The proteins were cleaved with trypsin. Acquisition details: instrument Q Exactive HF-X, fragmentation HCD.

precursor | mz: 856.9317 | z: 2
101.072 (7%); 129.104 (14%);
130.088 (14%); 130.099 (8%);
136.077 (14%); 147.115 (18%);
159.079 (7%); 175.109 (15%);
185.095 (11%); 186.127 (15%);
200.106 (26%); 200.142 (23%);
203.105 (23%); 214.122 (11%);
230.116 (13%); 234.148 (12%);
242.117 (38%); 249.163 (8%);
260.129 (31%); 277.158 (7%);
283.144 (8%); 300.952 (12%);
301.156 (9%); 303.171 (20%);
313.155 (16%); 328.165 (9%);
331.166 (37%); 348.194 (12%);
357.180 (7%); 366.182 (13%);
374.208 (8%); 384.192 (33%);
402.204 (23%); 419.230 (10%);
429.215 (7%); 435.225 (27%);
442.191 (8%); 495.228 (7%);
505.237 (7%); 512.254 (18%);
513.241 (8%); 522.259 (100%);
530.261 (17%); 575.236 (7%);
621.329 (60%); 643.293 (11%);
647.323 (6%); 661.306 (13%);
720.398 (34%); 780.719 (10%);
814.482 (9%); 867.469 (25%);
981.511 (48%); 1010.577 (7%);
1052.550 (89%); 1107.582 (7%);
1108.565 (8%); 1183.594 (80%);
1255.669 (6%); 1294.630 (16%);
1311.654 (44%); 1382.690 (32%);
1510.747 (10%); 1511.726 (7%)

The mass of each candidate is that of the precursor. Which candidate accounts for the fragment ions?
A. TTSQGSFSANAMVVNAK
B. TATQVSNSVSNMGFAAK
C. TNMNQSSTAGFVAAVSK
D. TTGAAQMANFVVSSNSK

D, i.e. TTGAAQMANFVVSSNSK. Matched b and y ions: 3 for A, 3 for B, 2 for C and 20 for D.

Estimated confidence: 99%
What each peak is:
imm Q: 101.072
y1-H2O+: 129.104
y1-NH3+: 130.088
y1+: 147.115
internal-TG: 159.079
a2+: 175.109
b2-H2O+: 185.095
internal-AQ: 200.106
b2+: 203.105
internal-TGA: 230.116
y2+: 234.148
b3-H2O+: 242.117
b3+: 260.129
internal-TGAA: 301.156
a4+: 303.171
b4-H2O+: 313.155
internal-GAAQ: 328.165
b4+: 331.166
y3+: 348.194
a5+: 374.208
b5-H2O+: 384.192
b5+: 402.204
y4+: 435.225
y5-NH3+: 505.237
b6-H2O+: 512.254
b6-NH3+: 513.241
y5+: 522.259
b6+: 530.261
y6+: 621.329
b7-H2O+: 643.293
y12-H2O++: 647.323
b7+: 661.306
y7+: 720.398
y8+: 867.469
y9+: 981.511
y10+: 1052.550
y11+: 1183.594
y12-NH3+: 1294.630
y12+: 1311.654
y13+: 1382.690
y15+: 1510.747